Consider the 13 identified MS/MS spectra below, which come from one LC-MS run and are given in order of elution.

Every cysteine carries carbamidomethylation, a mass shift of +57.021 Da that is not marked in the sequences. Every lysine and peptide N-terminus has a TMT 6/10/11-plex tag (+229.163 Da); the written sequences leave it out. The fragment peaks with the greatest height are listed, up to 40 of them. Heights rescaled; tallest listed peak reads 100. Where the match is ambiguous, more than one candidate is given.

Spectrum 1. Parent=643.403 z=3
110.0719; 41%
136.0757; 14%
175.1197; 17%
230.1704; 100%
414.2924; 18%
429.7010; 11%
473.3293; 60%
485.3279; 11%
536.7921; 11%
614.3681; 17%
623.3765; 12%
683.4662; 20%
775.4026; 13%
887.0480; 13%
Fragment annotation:
y2 +PK: 473.3293
y4 +PL: 683.4662
b5: 775.4026
b7++ +LK: 623.3765
b7-H2O++: 614.3681
whole tag: 230.1704
Candidates, best first: {"ESETVLKPLPK": "probable"}
Cleavages seen: 3 of 10

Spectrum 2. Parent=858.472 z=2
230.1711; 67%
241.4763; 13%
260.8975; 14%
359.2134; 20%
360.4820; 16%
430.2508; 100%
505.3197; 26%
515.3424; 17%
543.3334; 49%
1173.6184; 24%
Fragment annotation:
y2 +EK: 505.3197
y8: 1173.6184
b1 +E: 359.2134
b2 +A: 430.2508
b3 +I: 543.3334
a3: 515.3424
whole tag: 230.1711
Candidates, best first: {"EAIPDEIVDEK": "probable"}
Cleavages seen: 4 of 10
Organism: Danio rerio

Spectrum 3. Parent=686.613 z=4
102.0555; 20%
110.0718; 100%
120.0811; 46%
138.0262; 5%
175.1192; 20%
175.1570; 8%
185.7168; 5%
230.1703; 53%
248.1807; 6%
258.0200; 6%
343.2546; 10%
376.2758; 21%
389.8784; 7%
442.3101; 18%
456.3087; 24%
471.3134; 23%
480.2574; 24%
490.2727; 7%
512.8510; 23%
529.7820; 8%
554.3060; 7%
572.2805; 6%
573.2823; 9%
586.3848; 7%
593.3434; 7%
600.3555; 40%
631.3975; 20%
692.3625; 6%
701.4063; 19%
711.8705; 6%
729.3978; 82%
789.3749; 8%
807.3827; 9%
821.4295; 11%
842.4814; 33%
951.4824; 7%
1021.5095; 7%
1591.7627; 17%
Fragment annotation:
y1 +R: 175.1192
y4 +SAF: 480.2574
y5 +L: 593.3434
y7 +NN: 821.4295
y9 +AE: 1021.5095
y14++: 951.4824
b1 +L: 343.2546
b2 +Q: 471.3134
b3 +E: 600.3555
b4 +E: 729.3978
b5 +I: 842.4814
b6++ +H: 490.2727
b7++ +Q: 554.3060
a4: 701.4063
E immonium: 102.0555
H immonium: 110.0718
F immonium: 120.0811
whole tag: 230.1703
Candidates, best first: {"LQEEIHQKEEAENNLSAFR": "confident"}
Cleavages seen: 12 of 18
Organism: Danio rerio

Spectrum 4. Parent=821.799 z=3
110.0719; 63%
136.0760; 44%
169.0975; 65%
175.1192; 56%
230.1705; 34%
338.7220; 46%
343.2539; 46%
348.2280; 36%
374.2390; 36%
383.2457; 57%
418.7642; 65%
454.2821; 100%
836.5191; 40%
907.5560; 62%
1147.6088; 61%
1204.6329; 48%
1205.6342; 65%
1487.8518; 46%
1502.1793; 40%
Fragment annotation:
y1 +R: 175.1192
y10: 1147.6088
y11 +G: 1204.6329
b1 +I: 343.2539
b5++: 383.2457
b6 +A: 836.5191
b6++: 418.7642
b7 +A: 907.5560
b7++: 454.2821
b4-H2O++: 338.7220
b5-H2O++: 374.2390
int(AP): 169.0975
H immonium: 110.0719
Y immonium: 136.0760
whole tag: 230.1705
y11 iso1: 1205.6342
Candidates, best first: {"IIHTAAAPAAIGPYSQAVLVDR": "probable"}
Cleavages seen: 7 of 21
Organism: Danio rerio

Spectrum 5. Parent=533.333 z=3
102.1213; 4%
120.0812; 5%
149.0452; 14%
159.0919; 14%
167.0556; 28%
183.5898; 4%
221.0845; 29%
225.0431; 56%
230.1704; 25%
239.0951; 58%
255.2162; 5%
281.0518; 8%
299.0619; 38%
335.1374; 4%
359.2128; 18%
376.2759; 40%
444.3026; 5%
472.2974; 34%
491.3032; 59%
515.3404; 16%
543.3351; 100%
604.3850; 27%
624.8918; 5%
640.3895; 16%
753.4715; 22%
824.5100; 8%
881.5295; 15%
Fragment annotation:
y1 +K: 376.2759
y2 +D: 491.3032
y3 +L: 604.3850
b1 +E: 359.2128
b2 +L: 472.2974
b3 +A: 543.3351
b4 +P: 640.3895
b5 +I: 753.4715
b6 +A: 824.5100
b7 +G: 881.5295
a2: 444.3026
a3: 515.3404
whole tag: 230.1704
Candidates, best first: {"ELAPIAGLLDK": "confident"}
Cleavages seen: 10 of 10
Organism: Danio rerio

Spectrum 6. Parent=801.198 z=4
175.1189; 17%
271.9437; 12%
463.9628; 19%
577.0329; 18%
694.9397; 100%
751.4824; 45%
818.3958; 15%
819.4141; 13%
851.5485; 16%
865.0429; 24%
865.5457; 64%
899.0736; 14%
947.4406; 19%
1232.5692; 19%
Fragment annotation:
y1 +R: 175.1189
y7: 818.3958
y8 +E: 947.4406
y11 +GEV: 1232.5692
b6++: 694.9397
b7++ +L: 751.4824
b9++ +VQ: 865.0429
b9+++: 577.0329
Candidates, best first: {"KKLESDLVQIQGEVEDTVQEAR": "probable"}
Cleavages seen: 7 of 21
Organism: Danio rerio

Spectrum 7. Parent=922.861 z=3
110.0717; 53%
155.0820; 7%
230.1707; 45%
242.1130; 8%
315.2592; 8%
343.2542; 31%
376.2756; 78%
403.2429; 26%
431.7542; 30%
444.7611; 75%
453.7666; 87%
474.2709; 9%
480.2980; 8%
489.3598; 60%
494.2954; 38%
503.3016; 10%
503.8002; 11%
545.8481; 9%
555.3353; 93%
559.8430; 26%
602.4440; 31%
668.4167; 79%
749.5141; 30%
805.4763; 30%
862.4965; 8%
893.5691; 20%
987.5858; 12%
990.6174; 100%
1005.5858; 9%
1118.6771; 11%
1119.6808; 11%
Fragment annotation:
y1 +K: 376.2756
y2 +L: 489.3598
y3 +L: 602.4440
y4 +F: 749.5141
y6 +GS: 893.5691
y7 +P: 990.6174
b1 +L: 343.2542
b3 +PD: 555.3353
b4 +L: 668.4167
b5 +H: 805.4763
b5++: 403.2429
b6++ +T: 453.7666
b7 +V: 1005.5858
b7++: 503.3016
b8 +I: 1118.6771
b8++: 559.8430
b6-H2O++: 444.7611
b7-H2O: 987.5858
b7-H2O++: 494.2954
a1: 315.2592
int(PG): 155.0820
int(PGS): 242.1130
H immonium: 110.0717
whole tag: 230.1707
b7++ iso1: 503.8002
b8 iso1: 1119.6808
Candidates, best first: {"LPDLHTVIVTDSQQPGSFLLK": "confident"}
Cleavages seen: 13 of 20
Organism: Danio rerio

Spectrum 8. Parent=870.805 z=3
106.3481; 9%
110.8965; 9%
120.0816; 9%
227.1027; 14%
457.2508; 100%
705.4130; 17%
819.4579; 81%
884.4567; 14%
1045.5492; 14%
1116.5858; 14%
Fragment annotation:
y4: 457.2508
y8: 884.4567
b4: 705.4130
b5 +N: 819.4579
b7 +PE: 1045.5492
b8 +A: 1116.5858
int(PE): 227.1027
F immonium: 120.0816
Candidates, best first: {"FTLNNPEAVEGLVLVNVDPNAR": "probable"}
Cleavages seen: 6 of 21
Organism: Danio rerio

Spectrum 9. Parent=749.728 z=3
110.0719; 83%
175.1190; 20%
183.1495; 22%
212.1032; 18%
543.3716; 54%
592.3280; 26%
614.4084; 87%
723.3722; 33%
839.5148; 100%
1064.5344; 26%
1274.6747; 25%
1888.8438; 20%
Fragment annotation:
y1 +R: 175.1190
y9: 1064.5344
y11 +PI: 1274.6747
b3 +FSQ: 592.3280
b4 +M: 723.3722
H immonium: 110.0719
Candidates, best first: {"FSQMLHPIFEEASNIVR": "probable"}
Cleavages seen: 5 of 16
Organism: Danio rerio

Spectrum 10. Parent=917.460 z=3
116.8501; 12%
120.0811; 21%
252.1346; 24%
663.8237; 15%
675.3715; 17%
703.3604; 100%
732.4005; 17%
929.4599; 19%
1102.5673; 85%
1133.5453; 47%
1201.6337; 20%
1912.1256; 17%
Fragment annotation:
y7: 675.3715
y8 +G: 732.4005
y11 +PSW: 1102.5673
y12 +V: 1201.6337
b4: 703.3604
b6 +PE: 929.4599
b8 +FG: 1133.5453
F immonium: 120.0811
Candidates, best first: {"SEWAPEFGPATFVPSWGATVTGAR": "probable"}
Cleavages seen: 7 of 23
Organism: Danio rerio

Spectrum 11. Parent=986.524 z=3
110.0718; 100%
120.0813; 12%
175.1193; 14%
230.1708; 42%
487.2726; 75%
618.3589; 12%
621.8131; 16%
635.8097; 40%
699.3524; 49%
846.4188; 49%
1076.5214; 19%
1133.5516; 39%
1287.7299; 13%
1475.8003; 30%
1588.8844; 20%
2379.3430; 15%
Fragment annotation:
y1 +R: 175.1193
y6: 618.3589
y13: 1287.7299
y15 +ST: 1475.8003
y16 +I: 1588.8844
b3 +AAD: 487.2726
b5 +PD: 699.3524
b6 +F: 846.4188
b8 +VM: 1076.5214
b9 +G: 1133.5516
b10++ +H: 635.8097
H immonium: 110.0718
F immonium: 120.0813
whole tag: 230.1708
Candidates, best first: {"AADPDFVMGHVISTGLELVGTGSSVLR": "probable"}
Cleavages seen: 11 of 26
Organism: Danio rerio

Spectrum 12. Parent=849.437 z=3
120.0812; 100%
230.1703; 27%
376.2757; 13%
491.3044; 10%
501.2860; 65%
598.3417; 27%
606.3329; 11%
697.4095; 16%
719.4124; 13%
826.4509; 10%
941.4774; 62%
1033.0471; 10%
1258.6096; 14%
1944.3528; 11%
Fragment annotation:
y1 +K: 376.2757
y2 +D: 491.3044
y3 +D: 606.3329
y4 +I: 719.4124
b3 +VGD: 501.2860
b4 +P: 598.3417
b5 +V: 697.4095
b6 +E: 826.4509
b7 +D: 941.4774
b10-H2O: 1258.6096
F immonium: 120.0812
whole tag: 230.1703
Candidates, best first: {"VGDPVEDFSTFFSAVIDDK": "confident"}
Cleavages seen: 9 of 18
Organism: Danio rerio

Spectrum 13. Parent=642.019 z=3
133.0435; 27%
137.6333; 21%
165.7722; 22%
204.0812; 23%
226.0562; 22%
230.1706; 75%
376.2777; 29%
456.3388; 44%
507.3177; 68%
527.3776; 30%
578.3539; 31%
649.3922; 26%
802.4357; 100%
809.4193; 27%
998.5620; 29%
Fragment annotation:
y1 +K: 376.2777
y2 +M: 507.3177
y3 +A: 578.3539
y4 +A: 649.3922
y5 +C: 809.4193
b2 +LL: 456.3388
b3 +A: 527.3776
b5 +DC: 802.4357
b7-H2O: 998.5620
C(cam) immonium: 133.0435
whole tag: 230.1706
Candidates, best first: {"LLADCITVCAAMK": "confident"}
Cleavages seen: 8 of 12

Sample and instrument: Taxonomy: Danio rerio. Recorded for this sample: material: liver; time: 21 days exposure. Protease for the digest: trypsin. The peptides were measured on Q Exactive.